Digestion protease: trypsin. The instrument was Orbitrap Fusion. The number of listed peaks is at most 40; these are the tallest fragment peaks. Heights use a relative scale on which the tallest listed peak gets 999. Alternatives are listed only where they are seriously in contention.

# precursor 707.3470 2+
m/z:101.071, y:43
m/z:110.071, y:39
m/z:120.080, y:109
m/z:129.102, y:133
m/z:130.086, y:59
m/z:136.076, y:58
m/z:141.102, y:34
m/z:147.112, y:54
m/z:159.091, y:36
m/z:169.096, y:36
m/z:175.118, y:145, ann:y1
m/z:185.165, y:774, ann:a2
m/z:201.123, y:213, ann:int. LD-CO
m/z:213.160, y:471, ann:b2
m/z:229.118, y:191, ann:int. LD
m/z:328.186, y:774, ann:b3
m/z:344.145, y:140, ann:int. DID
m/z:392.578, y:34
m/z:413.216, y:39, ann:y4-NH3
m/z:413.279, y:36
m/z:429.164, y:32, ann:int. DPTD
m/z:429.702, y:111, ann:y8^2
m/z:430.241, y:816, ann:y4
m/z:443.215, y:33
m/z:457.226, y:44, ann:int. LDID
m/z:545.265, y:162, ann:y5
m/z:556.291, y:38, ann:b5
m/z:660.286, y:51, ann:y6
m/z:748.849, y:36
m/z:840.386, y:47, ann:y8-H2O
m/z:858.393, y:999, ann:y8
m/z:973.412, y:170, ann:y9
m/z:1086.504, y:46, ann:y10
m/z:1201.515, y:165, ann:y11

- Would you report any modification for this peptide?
  No, there is none to report.

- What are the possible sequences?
  1) VLDIDPTDDPTGR: confident, 99%